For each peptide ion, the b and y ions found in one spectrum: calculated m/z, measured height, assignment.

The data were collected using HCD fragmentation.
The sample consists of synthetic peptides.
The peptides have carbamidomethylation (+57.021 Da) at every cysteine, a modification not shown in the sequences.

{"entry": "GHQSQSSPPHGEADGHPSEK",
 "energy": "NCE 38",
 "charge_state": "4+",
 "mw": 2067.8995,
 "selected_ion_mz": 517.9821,
 "mz_values": [147.113, 195.088, 230.624, 276.155, 323.146, 327.664, 363.187, 388.507, 410.178, 420.696, 453.209, 460.240, 513.728, 538.237, 582.257, 615.268, 625.269, 630.784, 654.321, 679.310, 712.301, 722.826, 766.342, 769.348, 840.385, 1026.449, 1163.508, 1260.560],
 "intensity_values": [1920, 10000, 1107, 616, 2296, 1095, 1644, 479, 757, 991, 1208, 9419, 707, 949, 2098, 494, 466, 1429, 1204, 3826, 1316, 548, 849, 500, 1382, 1613, 435, 522],
 "annotation": ["y1", "b2", "y4++", "y2", "b3", "y6++", "y3", "y11+++", "b4", "y8++", "y13+++", "y4", "y10++", "b5", "y11++", "b12++", "b6", "y12++", "y6", "y13++", "b7", "y14++", "y15++", "y7", "y8", "y10", "y11", "y12"]}

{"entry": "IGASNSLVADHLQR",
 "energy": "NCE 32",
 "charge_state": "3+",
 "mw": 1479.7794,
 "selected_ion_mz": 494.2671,
 "mz_values": [171.113, 175.119, 242.150, 277.164, 303.178, 329.182, 334.677, 370.196, 416.262, 419.730, 476.272, 519.788, 530.257, 553.320, 576.810, 620.326, 655.844, 668.347, 684.355, 739.385, 838.453, 951.537],
 "intensity_values": [5708, 2471, 1125, 814, 1586, 356, 404, 1289, 1578, 1864, 2281, 1476, 506, 6255, 1531, 2007, 540, 3101, 3901, 10000, 8916, 2595],
 "annotation": ["b2", "y1", "b3", "y4++", "y2", "b4", "y5++", "y6++", "y3", "y7++", "y8++", "y9++", "b6", "y4", "y10++", "y11++", "y12++", "y5", "y13++", "y6", "y7", "y8"]}

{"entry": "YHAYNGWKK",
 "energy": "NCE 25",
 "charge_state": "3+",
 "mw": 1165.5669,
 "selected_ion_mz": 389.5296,
 "mz_values": [147.113, 231.147, 259.658, 275.208, 301.130, 316.679, 325.140, 353.651, 372.167, 398.211, 433.730, 461.287, 502.259, 510.738, 518.309, 535.230, 632.352, 649.273, 706.294, 795.415, 866.452, 892.374],
 "intensity_values": [2113, 430, 1882, 2027, 9577, 720, 440, 125, 4706, 2088, 10000, 1603, 9473, 122, 5648, 2033, 3577, 319, 652, 1095, 490, 249],
 "annotation": ["y1", "y3++", "y4++", "y2", "b2", "y5++", "b5++", "b6++", "b3", "y6++", "y7++", "y3", "y8++", "b8++", "y4", "b4", "y5", "b5", "b6", "y6", "y7", "b7"]}

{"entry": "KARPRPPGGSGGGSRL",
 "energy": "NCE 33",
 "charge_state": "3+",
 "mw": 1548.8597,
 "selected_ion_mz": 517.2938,
 "mz_values": [132.102, 305.201, 356.240, 422.717, 430.764, 432.257, 459.275, 471.244, 489.278, 502.791, 531.302, 546.299, 559.812, 588.323, 597.821, 609.394, 631.839, 633.331, 675.871, 690.353, 747.374, 844.427, 941.480],
 "intensity_values": [1754, 2539, 2385, 472, 347, 434, 346, 6099, 1098, 544, 419, 1666, 1418, 3130, 10000, 917, 2163, 940, 337, 1777, 1492, 974, 1223],
 "annotation": ["y1", "b5++", "b3", "y10++", "b8++", "y4", "b9++", "y11++", "y5", "b10++", "b11++", "y6", "b12++", "b13++", "y13++", "b5", "b14++", "y7", "y14++", "y8", "y9", "y10", "y11"]}

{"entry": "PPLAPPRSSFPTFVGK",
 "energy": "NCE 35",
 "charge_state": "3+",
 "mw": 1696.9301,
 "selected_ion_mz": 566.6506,
 "mz_values": [147.113, 195.113, 204.134, 303.203, 308.197, 324.689, 365.224, 379.234, 398.224, 450.271, 476.287, 525.790, 551.319, 574.317, 611.833, 624.840, 648.372, 660.359, 695.878, 698.375, 747.909, 752.420, 776.420, 795.440, 800.946, 1050.573, 1222.658, 1248.674, 1319.711, 1390.748, 1395.742],
 "intensity_values": [5127, 1024, 10000, 3381, 1277, 230, 358, 2725, 155, 944, 155, 1713, 211, 523, 591, 3267, 1603, 6655, 7251, 2869, 848, 4202, 471, 363, 5898, 212, 334, 327, 745, 270, 285],
 "annotation": ["y1", "b2", "y2", "y3", "b3", "y6++", "b7++", "b4", "y7++", "y4", "b5", "b10++", "y5", "b11++", "y11++", "b12++", "y6", "y12++", "y13++", "b13++", "b14++", "y14++", "b15++", "y7", "y15++", "b10", "y11", "b12", "y12", "y13", "b13"]}

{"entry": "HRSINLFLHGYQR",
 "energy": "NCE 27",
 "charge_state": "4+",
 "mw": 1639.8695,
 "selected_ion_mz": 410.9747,
 "mz_values": [147.587, 175.119, 191.103, 247.645, 303.178, 304.667, 330.664, 361.209, 373.545, 381.199, 387.206, 392.553, 434.743, 460.741, 466.241, 491.285, 494.283, 501.944, 517.283, 523.262, 559.815, 574.304, 588.325, 608.326, 660.321, 674.362, 721.410, 773.405, 868.479, 920.474, 981.563],
 "intensity_values": [623, 1755, 1026, 394, 893, 2072, 3667, 4485, 1826, 643, 1027, 680, 4741, 1488, 1318, 3057, 614, 920, 887, 10000, 461, 875, 394, 1279, 1832, 285, 1962, 653, 2040, 382, 240],
 "annotation": ["b2++", "y1", "b3++", "b4++", "y2", "b5++", "y5++", "b6++", "b9+++", "b3", "y6++", "b10+++", "b7++", "y7++", "y3", "b8++", "b4", "y12+++", "y8++", "y4", "b9++", "y9++", "b10++", "b5", "y5", "y11++", "b6", "y6", "b7", "y7", "b8"]}

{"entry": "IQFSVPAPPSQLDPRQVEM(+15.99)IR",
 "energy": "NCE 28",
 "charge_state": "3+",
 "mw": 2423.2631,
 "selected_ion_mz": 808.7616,
 "mz_values": [175.119, 242.150, 389.218, 476.250, 522.785, 575.319, 744.385, 791.408, 841.438, 876.957, 925.483, 975.017, 1018.533, 1044.562, 1092.068],
 "intensity_values": [306, 2041, 490, 312, 942, 359, 70, 261, 883, 117, 10000, 394, 619, 1613, 1393],
 "annotation": ["y1", "b2", "b3", "b4", "y8++", "b5", "y12++", "y6", "y14++", "y15++", "y16++", "y17++", "y18++", "y8", "y19++"]}

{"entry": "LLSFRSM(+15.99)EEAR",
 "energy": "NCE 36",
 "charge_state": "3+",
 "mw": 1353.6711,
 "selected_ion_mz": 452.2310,
 "mz_values": [175.119, 227.175, 246.156, 314.207, 375.199, 447.709, 490.747, 504.241, 521.243, 564.759, 621.301, 651.277, 738.309],
 "intensity_values": [3706, 1329, 10000, 88, 1738, 174, 62, 900, 478, 5059, 1329, 93, 809],
 "annotation": ["y1", "b2", "y2", "b3", "y3", "y7++", "b8++", "y4", "y8++", "y9++", "y10++", "y5", "y6"]}

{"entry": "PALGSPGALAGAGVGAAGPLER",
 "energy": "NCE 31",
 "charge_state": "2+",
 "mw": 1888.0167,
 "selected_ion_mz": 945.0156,
 "mz_values": [169.097, 175.119, 282.181, 304.162, 339.203, 426.235, 514.298, 523.287, 571.320, 580.309, 642.357, 651.346, 713.394, 732.402, 764.430, 770.416, 775.918, 804.429, 835.467, 860.971, 869.484, 892.489, 926.505, 963.526, 997.543, 1020.547, 1054.564, 1119.616, 1125.601, 1238.685, 1309.722, 1366.744, 1463.797, 1550.828, 1607.850, 1720.934],
 "intensity_values": [6406, 1671, 2747, 331, 3403, 5620, 931, 476, 2012, 404, 1653, 1350, 725, 4460, 1439, 4209, 447, 243, 1013, 302, 1025, 287, 3875, 412, 1826, 225, 7002, 306, 6689, 3489, 980, 1560, 10000, 1052, 1722, 263],
 "annotation": ["b2", "y1", "b3", "y2", "b4", "b5", "y4", "b6", "y5", "b7", "y6", "b8", "y7", "y17++", "b9", "y8", "y18++", "y19++", "b10", "y20++", "y9", "b11", "y10", "b12", "y11", "b13", "y12", "b14", "y13", "y14", "y15", "y16", "y17", "y18", "y19", "y20"]}

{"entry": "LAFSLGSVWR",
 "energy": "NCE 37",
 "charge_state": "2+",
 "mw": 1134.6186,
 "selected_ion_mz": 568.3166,
 "mz_values": [175.119, 185.128, 332.197, 359.206, 361.198, 419.229, 460.267, 476.256, 547.299, 604.320, 717.404, 804.436, 951.505, 1022.542],
 "intensity_values": [2107, 4260, 396, 103, 932, 275, 571, 61, 1489, 10000, 5161, 8564, 5869, 2401],
 "annotation": ["y1", "b2", "b3", "y6++", "y2", "b4", "y3", "y8++", "y4", "y5", "y6", "y7", "y8", "y9"]}

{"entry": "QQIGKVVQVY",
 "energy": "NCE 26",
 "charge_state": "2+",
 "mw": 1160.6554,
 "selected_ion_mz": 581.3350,
 "mz_values": [182.081, 257.124, 281.150, 368.224, 370.208, 377.235, 409.208, 427.230, 441.264, 453.276, 490.798, 508.277, 517.306, 555.325, 607.345, 654.393, 735.440, 753.462, 792.461, 881.520, 905.545, 980.589, 1033.604],
 "intensity_values": [10000, 3296, 6953, 172, 906, 480, 2139, 143, 2208, 399, 3298, 484, 89, 178, 113, 354, 872, 783, 2399, 1087, 2433, 286, 82],
 "annotation": ["y1", "b2", "y2", "y6++", "b3", "b7++", "y3", "b4", "b8++", "y8++", "b9++", "y4", "y9++", "b5", "y5", "b6", "y6", "b7", "y7", "b8", "y8", "b9", "y9"]}

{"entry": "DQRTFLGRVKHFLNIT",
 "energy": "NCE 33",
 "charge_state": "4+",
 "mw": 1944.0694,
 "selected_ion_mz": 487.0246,
 "mz_values": [120.066, 200.601, 244.093, 251.124, 324.659, 381.201, 400.194, 446.918, 460.277, 486.287, 487.762, 495.941, 501.242, 533.635, 537.296, 571.650, 601.344, 609.344, 648.310, 649.391, 669.873, 743.407, 744.404, 799.949, 856.971],
 "intensity_values": [8130, 61, 111, 63, 103, 58, 132, 160, 142, 620, 455, 782, 235, 3540, 886, 10000, 685, 3135, 331, 93, 768, 594, 159, 1080, 1818],
 "annotation": ["y1", "b3++", "b2", "b4++", "b5++", "b6++", "b3", "b11+++", "y4", "y8++", "b8++", "b12+++", "b4", "b13+++", "b9++", "b14+++", "b10++", "b15+++", "b5", "y11++", "b11++", "b12++", "y6", "b13++", "b14++"]}

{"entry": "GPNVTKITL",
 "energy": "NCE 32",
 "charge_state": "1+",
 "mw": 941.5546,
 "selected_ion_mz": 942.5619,
 "mz_values": [155.081, 233.150, 269.124, 368.193, 469.241, 474.329, 575.376, 597.336, 710.420, 811.467],
 "intensity_values": [257, 251, 3003, 4729, 4827, 1801, 1533, 2551, 10000, 2607],
 "annotation": ["b2", "y2", "b3", "b4", "b5", "y4", "y5", "b6", "b7", "b8"]}

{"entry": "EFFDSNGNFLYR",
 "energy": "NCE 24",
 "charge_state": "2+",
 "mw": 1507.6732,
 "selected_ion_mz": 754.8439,
 "mz_values": [175.119, 277.118, 338.182, 424.187, 451.266, 485.741, 539.214, 543.254, 598.335, 616.788, 626.246, 690.323, 712.378, 740.289, 769.399, 797.310, 883.442, 911.353, 970.474, 1058.421, 1085.501, 1171.505, 1232.569],
 "intensity_values": [2913, 7109, 5669, 779, 3640, 331, 732, 248, 2781, 4490, 438, 674, 1541, 295, 6895, 213, 6250, 209, 8608, 345, 10000, 173, 8179],
 "annotation": ["y1", "b2", "y2", "b3", "y3", "y8++", "b4", "y9++", "y4", "y10++", "b5", "y11++", "y5", "b6", "y6", "b7", "y7", "b8", "y8", "b9", "y9", "b10", "y10"]}